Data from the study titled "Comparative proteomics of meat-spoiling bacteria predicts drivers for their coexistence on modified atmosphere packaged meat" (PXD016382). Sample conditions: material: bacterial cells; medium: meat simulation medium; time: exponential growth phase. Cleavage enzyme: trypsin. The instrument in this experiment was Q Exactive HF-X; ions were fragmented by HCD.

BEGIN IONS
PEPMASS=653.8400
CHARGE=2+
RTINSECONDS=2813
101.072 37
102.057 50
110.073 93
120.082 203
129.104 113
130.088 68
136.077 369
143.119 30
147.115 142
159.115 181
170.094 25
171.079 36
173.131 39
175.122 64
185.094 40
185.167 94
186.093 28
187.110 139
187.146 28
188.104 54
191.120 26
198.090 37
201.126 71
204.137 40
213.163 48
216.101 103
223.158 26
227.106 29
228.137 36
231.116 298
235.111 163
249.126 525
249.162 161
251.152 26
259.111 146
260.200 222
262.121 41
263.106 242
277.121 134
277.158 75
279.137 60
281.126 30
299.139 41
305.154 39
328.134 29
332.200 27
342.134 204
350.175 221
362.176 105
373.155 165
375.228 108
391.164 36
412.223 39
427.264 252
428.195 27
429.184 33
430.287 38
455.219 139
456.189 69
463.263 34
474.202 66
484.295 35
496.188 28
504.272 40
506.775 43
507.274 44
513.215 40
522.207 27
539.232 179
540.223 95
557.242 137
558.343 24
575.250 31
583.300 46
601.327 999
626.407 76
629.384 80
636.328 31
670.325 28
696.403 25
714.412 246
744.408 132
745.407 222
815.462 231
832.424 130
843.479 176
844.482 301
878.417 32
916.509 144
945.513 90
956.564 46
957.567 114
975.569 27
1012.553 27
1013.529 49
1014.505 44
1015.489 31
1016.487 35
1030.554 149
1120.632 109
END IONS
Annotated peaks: 102.06 is a1; 120.08 is F immonium; 129.10 is y1-H2O; 130.09 is y1-NH3; 147.12 is y1; 249.13 is a2; 259.11 is b2-H2O; 260.20 is y2; 277.12 is b2; 342.13 is PED internal; 373.16 is b3-H2O; 375.23 is y3; 391.16 is b3; 455.22 is LPED internal; 474.20 is b4-H2O; 504.27 is y4; 506.78 is y9-H2O²⁺; 507.27 is y9-H2O²⁺ 13C; 575.25 is b5-H2O; 601.33 is y5; 696.40 is y6-H2O; 714.41 is y6; 815.46 is y7; 916.51 is y8; 1013.53 is y9-NH3; 1030.55 is y9
Best candidate: EFNTTLPEDLK (prob. 0.99)
Mods: none | Monoisotopic mass: 1305.6452 Da | Mass error: +15.4 ppm | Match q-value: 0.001 | Observed mass: 1305.665 Da
Probably co-isolated: SVYIVDAQGVVR, 2+, precursor 653.37. Ions: 175.12 is y1; 187.11 is b2; 350.18 is b3; 463.26 is b4; 558.34 is y5; 629.38 is y6; 744.41 is y7; 843.48 is y8; 956.56 is y9